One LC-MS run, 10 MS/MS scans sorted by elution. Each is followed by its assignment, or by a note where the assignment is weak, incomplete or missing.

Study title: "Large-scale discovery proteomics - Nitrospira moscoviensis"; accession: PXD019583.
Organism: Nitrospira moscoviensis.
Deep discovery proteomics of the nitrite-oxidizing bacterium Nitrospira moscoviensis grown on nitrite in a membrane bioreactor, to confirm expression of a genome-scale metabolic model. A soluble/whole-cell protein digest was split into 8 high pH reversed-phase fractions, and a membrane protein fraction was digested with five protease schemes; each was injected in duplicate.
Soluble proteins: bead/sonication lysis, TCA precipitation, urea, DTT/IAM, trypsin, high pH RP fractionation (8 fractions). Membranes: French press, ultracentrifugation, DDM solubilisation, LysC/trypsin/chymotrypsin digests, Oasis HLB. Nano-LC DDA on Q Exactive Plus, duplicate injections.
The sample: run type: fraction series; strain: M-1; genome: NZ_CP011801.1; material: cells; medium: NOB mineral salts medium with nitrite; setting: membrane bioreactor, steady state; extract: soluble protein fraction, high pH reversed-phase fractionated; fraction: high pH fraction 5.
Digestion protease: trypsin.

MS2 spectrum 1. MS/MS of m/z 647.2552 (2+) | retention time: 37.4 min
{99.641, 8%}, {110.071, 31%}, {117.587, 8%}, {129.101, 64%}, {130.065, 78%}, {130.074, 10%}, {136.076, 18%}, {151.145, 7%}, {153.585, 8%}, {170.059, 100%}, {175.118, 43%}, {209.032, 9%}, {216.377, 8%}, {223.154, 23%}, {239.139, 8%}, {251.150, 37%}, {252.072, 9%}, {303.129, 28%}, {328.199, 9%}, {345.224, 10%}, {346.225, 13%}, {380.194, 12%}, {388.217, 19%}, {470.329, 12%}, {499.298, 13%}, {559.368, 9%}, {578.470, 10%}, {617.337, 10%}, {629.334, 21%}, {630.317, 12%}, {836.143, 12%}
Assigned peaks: nothing assigned
Candidate sequences: unknown

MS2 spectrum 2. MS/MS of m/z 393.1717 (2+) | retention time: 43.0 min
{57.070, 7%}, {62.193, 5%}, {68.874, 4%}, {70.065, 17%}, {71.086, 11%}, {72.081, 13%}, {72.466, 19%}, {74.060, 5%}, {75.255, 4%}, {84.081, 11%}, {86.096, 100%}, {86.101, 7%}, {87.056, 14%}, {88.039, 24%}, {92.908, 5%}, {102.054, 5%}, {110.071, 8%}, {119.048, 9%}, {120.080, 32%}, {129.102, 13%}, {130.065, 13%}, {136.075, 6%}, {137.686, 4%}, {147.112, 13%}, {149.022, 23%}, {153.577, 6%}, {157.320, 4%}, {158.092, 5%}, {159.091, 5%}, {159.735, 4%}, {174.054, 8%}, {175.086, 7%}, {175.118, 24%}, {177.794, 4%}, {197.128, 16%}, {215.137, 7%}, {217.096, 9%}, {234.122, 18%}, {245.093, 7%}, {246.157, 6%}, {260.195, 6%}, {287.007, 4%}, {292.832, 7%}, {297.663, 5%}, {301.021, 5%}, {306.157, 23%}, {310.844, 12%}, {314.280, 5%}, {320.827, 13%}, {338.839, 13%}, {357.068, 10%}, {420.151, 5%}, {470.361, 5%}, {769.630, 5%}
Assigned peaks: nothing assigned
Candidate sequences: no peptide assigned

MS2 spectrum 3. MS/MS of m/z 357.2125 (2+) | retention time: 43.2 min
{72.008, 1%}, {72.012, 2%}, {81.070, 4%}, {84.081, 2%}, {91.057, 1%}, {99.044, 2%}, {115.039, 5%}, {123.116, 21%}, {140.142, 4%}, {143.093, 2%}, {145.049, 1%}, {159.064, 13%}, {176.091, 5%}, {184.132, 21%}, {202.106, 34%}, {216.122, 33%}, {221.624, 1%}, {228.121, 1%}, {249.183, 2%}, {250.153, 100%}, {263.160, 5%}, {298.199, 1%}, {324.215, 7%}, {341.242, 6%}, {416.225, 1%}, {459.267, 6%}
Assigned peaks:
  84.081 imm K-NH3
Candidate sequences: {"ADGPLIK": "35%"}

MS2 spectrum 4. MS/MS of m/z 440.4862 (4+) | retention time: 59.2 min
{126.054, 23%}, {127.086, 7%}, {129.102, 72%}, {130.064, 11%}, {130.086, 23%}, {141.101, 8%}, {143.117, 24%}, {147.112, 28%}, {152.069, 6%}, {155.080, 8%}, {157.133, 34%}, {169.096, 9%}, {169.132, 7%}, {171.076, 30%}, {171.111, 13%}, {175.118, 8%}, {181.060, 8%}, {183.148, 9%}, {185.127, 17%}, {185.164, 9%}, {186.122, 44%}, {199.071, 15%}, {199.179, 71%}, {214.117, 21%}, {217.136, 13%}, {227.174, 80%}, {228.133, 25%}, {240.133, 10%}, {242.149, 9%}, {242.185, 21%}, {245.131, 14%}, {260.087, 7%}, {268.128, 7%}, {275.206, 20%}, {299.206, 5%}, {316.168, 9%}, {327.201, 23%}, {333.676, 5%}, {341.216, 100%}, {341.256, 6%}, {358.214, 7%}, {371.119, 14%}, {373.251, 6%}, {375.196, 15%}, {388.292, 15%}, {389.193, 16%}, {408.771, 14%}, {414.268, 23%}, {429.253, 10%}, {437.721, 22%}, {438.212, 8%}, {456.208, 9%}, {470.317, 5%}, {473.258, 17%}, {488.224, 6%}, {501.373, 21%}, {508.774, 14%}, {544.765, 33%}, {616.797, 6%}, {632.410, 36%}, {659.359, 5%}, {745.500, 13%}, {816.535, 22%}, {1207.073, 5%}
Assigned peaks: nothing assigned
Candidate sequences: unassigned

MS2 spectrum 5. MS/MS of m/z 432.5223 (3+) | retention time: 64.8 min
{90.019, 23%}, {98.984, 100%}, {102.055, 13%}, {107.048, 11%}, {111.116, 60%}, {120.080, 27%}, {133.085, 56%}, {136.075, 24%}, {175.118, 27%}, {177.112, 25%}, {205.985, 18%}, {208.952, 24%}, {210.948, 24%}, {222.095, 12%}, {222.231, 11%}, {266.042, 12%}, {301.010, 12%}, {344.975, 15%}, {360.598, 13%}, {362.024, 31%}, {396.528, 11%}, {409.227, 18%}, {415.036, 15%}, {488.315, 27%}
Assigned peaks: nothing assigned
Candidate sequences: no reliable match

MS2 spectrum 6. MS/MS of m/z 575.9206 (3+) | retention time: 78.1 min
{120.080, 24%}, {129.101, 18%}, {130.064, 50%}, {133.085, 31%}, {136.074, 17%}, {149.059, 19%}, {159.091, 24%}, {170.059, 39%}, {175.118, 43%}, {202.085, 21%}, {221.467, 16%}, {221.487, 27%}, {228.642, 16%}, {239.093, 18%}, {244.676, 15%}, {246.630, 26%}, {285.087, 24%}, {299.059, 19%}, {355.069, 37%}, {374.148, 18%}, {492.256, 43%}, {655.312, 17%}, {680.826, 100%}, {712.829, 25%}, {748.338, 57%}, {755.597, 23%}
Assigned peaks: nothing assigned
Candidate sequences: not identified

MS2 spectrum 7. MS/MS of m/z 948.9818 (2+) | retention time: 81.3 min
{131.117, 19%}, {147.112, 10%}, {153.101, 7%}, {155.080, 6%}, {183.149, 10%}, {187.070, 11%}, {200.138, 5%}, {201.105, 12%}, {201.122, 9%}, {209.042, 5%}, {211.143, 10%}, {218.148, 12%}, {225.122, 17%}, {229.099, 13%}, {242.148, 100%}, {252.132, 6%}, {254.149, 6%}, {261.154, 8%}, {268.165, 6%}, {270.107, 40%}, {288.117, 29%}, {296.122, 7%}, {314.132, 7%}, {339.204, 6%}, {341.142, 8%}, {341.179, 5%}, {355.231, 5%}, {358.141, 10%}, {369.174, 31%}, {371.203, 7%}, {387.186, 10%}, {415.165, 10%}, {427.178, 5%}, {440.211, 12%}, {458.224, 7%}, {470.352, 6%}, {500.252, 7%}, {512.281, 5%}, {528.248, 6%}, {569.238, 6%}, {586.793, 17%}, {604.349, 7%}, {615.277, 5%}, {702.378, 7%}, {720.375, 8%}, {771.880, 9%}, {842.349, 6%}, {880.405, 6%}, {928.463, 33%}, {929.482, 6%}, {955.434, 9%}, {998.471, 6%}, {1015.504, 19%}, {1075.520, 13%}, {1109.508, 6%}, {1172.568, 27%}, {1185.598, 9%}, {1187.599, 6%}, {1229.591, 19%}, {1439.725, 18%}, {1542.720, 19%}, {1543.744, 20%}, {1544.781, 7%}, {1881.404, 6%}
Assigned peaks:
  147.112 y1
  187.070 b2
  200.138 y2-H2O
  201.122 y2-NH3
  218.148 y2
  252.132 int GPP
  268.165 int VAP
  270.107 b3-H2O
  288.117 b3
  369.174 b4-H2O
  387.186 b4
  440.211 b5-H2O
  458.224 b5
  569.238 int PPVC(+57.02)D
  586.793 y11²⁺
  604.349 y6
  720.375 y14²⁺
  1075.520 y10
  1172.568 y11
  1229.591 y12
  1439.725 y14
Candidate sequences: {"DATVAPLGPPVC(+57.02)DAMAIAK": "90%"}
Theoretical neutral mass: 1895.9485 Da | Matched intensity: 38%
Probably co-isolated: LQIPMEGLSPEEALQNK/2 at m/z 948.98, with b2 242.148, y2 261.154, b3 355.231, y6 702.378, y8 928.463, y9 1015.504, y11 1185.598

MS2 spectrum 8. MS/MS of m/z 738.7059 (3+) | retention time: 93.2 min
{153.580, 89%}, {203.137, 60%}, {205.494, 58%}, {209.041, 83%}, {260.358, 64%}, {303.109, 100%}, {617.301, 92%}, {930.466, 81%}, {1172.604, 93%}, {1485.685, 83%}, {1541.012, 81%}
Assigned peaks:
  617.301 y5
  930.466 y8
  1172.604 y10
Candidate sequences: {"VSC(+57.02)AALPETLLEAELFGHEK": "60%"}

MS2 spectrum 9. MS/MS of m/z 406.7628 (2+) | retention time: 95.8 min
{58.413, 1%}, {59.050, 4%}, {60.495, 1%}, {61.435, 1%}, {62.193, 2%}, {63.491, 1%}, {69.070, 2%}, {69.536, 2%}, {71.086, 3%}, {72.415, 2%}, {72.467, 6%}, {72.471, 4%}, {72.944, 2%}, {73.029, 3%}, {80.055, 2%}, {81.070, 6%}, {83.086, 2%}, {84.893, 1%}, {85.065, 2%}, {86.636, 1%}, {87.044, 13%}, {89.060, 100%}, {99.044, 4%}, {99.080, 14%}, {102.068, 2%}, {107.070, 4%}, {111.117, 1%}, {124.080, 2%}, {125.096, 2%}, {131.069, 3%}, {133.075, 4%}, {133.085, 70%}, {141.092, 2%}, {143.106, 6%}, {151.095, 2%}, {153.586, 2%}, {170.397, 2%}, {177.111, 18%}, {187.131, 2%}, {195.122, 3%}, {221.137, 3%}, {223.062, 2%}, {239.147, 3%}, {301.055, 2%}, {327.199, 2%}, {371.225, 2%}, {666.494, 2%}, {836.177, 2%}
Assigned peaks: nothing assigned
Candidate sequences: unidentified

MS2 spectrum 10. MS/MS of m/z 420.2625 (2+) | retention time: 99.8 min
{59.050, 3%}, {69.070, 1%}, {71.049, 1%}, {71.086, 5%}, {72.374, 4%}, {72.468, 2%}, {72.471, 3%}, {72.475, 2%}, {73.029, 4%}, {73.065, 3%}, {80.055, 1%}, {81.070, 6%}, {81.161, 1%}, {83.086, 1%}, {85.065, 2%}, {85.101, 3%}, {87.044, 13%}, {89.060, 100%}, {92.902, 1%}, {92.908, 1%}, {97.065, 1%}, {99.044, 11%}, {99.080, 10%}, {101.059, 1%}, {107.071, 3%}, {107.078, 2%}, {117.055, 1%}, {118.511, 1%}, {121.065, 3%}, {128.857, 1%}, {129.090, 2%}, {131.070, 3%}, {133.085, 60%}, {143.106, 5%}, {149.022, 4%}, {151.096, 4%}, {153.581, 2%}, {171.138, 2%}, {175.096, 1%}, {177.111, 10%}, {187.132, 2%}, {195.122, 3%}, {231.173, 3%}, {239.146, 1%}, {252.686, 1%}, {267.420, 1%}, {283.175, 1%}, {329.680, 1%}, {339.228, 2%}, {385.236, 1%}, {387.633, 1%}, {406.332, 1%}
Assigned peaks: nothing assigned
Candidate sequences: no peptide assigned